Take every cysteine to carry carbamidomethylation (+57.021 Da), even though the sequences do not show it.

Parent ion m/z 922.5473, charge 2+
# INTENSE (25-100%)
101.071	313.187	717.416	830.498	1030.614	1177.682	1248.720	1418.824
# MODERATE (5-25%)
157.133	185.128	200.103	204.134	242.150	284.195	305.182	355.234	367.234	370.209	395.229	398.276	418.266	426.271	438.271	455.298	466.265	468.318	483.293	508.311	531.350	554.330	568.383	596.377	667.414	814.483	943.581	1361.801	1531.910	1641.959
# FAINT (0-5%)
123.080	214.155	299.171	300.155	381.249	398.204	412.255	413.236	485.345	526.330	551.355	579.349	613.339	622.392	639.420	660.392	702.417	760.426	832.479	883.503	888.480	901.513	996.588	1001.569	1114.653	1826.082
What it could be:
- LAQLGIAFSIIGEIITGK (0.99)
Mods: none; Chemical formula: C86H146N20O24; Mass error: -1.0 ppm; Share of listed intensity explained: 89%; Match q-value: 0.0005
Assignments:
mz,ion
1248.72,y12
1418.82,y14
313.19,b3
1177.68,y11
1030.61,y10
717.42,y7
101.07,imm Q
830.50,y8
483.29,b5
1531.91,y15
1361.80,y13
305.18,y3
943.58,y9
418.27,y4
466.27,b5-NH3
596.38,b6
185.13,b2
426.27,b4
284.20,internal LGI
355.23,internal LGIA
531.35,y5
242.15,internal QL
1641.96,y16-H2O
204.13,y2
667.41,b7
455.30,a5
370.21,internal AQLG
568.38,a6
200.10,internal AQ
814.48,b8
157.13,a2
398.28,a4
579.35,b6-NH3
214.16,internal QL-CO
299.17,internal QLG
660.39,y6
412.26,internal QLGI
901.51,b9
883.50,b9-H2O
996.59,b10-H2O
300.16,internal IGE
639.42,a7

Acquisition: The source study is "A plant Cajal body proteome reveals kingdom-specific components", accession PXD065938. Sample: Nicotiana benthamiana. Protease used: trypsin. Note that fragments of known charge are reported as if singly charged.